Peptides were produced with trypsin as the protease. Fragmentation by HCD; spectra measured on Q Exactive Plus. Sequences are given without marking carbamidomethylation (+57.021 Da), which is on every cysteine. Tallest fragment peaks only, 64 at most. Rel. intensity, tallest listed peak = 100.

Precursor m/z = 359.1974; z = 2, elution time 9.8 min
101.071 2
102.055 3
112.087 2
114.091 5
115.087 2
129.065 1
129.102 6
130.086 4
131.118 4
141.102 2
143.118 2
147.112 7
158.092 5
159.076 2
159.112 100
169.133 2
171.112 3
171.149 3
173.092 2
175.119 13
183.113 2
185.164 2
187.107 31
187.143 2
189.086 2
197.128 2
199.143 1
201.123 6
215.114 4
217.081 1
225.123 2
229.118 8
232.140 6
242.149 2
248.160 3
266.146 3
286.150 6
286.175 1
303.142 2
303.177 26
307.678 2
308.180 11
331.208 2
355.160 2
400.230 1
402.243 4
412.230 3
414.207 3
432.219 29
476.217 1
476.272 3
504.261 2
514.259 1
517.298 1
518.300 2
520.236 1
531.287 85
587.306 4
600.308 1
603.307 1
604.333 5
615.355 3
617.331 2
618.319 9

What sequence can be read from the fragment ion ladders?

Precursor (2+) at m/z 359.1974: neutral mass 716.380 Da.

Reading the y ions from the C-terminus, with water plus a proton (19.018) as the start:
y1 175.119: +156.101 = R
y2 232.140: +57.021 = G
y3 303.177: +71.037 = A
y4 432.219: +129.042 = E
y5 531.287: +99.068 = V
Between the last y ion and the whole peptide (MH+): 186.10 = a gap (could be S + V, in either order)

b ions in order from the N-terminus, measured from a proton (1.007):
b2 187.107: +186.100 = a gap (could be S + V, in either order)
b3 286.175: +99.068 = V

Reading, N- to C-terminus: <186.100>VEAGR (unresolved stretches are given as masses).

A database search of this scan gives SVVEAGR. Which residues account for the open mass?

SV accounts for the 186.100 gap (calc. 186.100).
Peptide mass: 716.382 Da (calculated).

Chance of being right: 98%
Identified fragments:
- y1, 175.119
- y2, 232.140
- y3, 303.177
- y4, 432.219
- y5, 531.287
- y5^2+, 266.146
- b2, 187.107
- b3, 286.175
- y1-NH3, 158.092
- y2-NH3, 215.114
- y3-NH3, 286.150
- y4-H2O, 414.207
- y5-NH3, 514.259
- a2, 159.112
- int(AG-CO), 101.071
- int(AG), 129.065
- int(VV-CO), 171.149
- int(VV), 199.143
- int(VE-CO), 201.123
- int(VE), 229.118
- immonium E, 102.055
- immonium R-NH3, 112.087